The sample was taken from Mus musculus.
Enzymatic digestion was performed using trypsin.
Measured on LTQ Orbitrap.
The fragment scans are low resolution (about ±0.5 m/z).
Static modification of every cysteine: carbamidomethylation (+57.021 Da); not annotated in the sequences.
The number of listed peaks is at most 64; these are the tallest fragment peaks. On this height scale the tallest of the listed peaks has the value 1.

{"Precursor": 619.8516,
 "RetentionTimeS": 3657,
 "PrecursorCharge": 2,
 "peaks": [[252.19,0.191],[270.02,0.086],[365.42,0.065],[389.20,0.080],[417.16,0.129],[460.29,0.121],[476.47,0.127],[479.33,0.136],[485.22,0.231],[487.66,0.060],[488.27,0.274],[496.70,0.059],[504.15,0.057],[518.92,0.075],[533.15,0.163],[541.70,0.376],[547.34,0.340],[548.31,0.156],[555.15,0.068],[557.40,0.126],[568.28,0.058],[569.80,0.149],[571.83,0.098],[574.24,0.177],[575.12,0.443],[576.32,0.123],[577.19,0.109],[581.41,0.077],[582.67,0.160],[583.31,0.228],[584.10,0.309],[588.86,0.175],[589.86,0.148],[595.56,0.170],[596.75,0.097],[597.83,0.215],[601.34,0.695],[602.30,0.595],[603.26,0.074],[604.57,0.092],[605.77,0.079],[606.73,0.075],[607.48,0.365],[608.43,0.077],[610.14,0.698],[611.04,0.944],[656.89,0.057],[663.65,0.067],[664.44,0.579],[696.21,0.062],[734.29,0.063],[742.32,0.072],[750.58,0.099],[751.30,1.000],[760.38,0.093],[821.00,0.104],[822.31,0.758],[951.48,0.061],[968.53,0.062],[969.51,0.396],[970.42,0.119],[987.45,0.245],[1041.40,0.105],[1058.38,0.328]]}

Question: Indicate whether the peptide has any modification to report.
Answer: Yes, as follows: a heavy SILAC label on R12.

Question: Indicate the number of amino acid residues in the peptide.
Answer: 12 residues.

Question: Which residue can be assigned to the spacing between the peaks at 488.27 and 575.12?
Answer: The match is serine (S): gap 86.85, residue mass 87.03.

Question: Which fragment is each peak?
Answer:
365.42 → y3
479.33 → y4
607.48 → y5
664.44 → y6
751.30 → y7
822.31 → y8
969.51 → y9
485.22 → y9^2
541.70 → y10^2
270.02 → b3
417.16 → b4
488.27 → b5
575.12 → b6
760.38 → b8
987.45 → b10
1058.38 → b11
734.29 → y7-NH3
951.48 → y9-H2O
557.40 → b6-H2O
742.32 → b8-H2O
1041.40 → b11-NH3
389.20 → a4
460.29 → a5
252.19 → y2 or b3-H2O
611.04 → precursor-H2O^2
608.43 → y5+i

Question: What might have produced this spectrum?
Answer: GVLFASGQNLAR(+6) (confident, 99%)

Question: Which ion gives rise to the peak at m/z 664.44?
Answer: For m/z 664.44, the assignment is y6: the last 6 residues (GQNLAR), charge 1+.